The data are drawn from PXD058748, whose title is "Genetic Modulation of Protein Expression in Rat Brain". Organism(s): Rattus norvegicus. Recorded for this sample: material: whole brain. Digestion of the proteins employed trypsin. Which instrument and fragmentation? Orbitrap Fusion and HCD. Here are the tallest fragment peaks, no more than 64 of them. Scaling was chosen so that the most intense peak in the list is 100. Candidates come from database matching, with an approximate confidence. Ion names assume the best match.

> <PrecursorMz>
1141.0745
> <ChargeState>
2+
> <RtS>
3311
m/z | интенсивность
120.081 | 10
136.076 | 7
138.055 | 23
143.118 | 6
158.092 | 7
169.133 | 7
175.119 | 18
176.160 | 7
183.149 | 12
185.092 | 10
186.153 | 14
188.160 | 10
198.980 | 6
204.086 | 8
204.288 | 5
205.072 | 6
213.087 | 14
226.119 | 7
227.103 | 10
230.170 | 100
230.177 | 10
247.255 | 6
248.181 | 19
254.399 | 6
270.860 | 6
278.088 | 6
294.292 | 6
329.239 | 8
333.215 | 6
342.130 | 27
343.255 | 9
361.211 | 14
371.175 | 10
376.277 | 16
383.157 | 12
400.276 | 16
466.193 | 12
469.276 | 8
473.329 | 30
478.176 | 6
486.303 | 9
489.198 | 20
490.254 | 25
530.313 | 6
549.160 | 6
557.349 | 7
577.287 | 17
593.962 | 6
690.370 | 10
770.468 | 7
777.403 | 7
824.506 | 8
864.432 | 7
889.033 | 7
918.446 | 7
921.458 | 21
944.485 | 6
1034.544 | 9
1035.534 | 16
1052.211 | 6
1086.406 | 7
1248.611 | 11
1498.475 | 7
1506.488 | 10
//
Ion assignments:
- y(1), 175.119
- y(4), 486.303
- y(8), 1035.534
- b(1), 361.211
- b(2), 490.254
- b(3), 577.287
- b(4), 690.370
- b(5), 777.403
- b(6), 864.432
- b(7), 921.458
- b(8), 1034.544
- y(1)-NH3, 158.092
- y(4)-NH3, 469.276
- a(1), 333.215
- PDE internal, 342.130
- IC(cam)P internal, 371.175
- PDEF internal, 489.198
- imm F, 120.081
- tag ion, 230.170
Likeliest peptide: (tmt)-MESLSSGIPDEFIC(cam)PITR (99%)
Mods: a TMT 6/10/11-plex tag on the N-terminus and carbamidomethylation on C14; Elemental formula: C96[13C]4H162N23[15N]O32S2; Calculated mass: 2280.1333 Da; Explained intensity: 45%; From protein: WD repeat, SAM and U-box domain-containing protein 1 (Wdsub1, Q5FVN8); Protein positions: 397-414; Organism: Rattus norvegicus; Observed mass: 2280.134 Da; Residues whose order the peaks leave open: P9-D10, E11-C14, P15-T17